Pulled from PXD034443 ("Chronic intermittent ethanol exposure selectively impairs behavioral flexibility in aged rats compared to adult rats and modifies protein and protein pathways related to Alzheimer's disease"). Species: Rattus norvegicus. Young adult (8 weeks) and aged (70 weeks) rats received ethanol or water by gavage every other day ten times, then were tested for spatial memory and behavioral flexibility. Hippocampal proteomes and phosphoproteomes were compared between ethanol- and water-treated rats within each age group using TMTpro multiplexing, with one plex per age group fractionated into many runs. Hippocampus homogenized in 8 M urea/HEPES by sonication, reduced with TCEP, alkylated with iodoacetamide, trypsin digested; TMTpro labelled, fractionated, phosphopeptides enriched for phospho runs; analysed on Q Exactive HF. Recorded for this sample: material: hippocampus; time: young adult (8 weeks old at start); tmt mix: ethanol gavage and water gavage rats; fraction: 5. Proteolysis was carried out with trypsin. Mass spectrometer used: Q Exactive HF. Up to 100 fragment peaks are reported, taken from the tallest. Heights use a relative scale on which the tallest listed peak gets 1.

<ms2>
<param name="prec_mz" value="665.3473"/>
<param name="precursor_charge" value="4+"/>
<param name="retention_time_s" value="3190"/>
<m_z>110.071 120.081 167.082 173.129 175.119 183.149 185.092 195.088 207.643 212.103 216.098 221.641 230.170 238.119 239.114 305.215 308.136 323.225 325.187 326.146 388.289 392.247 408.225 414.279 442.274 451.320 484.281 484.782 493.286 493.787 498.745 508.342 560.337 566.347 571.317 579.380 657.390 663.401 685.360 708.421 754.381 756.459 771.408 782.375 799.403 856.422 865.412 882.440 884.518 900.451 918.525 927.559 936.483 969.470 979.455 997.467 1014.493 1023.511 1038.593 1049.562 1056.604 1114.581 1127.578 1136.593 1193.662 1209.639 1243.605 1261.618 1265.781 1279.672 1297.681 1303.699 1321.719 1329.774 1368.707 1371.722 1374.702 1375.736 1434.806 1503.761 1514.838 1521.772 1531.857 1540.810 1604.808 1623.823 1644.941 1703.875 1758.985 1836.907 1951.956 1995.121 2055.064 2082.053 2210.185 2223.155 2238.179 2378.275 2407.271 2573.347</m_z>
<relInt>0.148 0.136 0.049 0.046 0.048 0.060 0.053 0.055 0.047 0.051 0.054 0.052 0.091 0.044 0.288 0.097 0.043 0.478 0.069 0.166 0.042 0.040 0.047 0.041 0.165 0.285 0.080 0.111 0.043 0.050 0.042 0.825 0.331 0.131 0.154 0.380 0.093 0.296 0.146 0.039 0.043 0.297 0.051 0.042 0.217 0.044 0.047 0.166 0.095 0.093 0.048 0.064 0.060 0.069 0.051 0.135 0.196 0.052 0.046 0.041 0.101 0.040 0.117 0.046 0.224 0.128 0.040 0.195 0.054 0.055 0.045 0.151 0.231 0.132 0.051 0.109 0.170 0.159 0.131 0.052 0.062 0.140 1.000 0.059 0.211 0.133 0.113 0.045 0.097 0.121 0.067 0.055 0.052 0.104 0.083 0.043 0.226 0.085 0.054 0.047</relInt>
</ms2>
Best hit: (+304.21)-THSPQTSAM(+15.99)LFTVDNEAGK(+304.21)
Chance of being right: 0.95
Competing matches: (+304.21)-HTSPQTSAM(+15.99)LFTVDNEAGK(+304.21) [0.05]
Modified residues: a TMTpro tag on the N-terminus, oxidation on M9 and a TMTpro tag on K19
Theoretical neutral mass: 2657.3616 Da
Precursor error: -0.6 ppm
Matched intensity: 24%
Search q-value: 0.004
From protein: Alanine--tRNA ligase, cytoplasmic (Aars1, P50475)
Fragment matches (top candidate): 451.32: y1; 508.34: y2; 579.38: y3; 708.42: y4; 1114.58: b8; 1261.62: b9; 1374.70: b10; 1521.77: b11; 1836.91: b14; 1243.61: b9-H2O; 1503.76: b11-H2O; 1604.81: b12-H2O; 1703.88: b13-H2O; 110.07: Imm-H; 120.08: Imm-F; 305.22: intact tag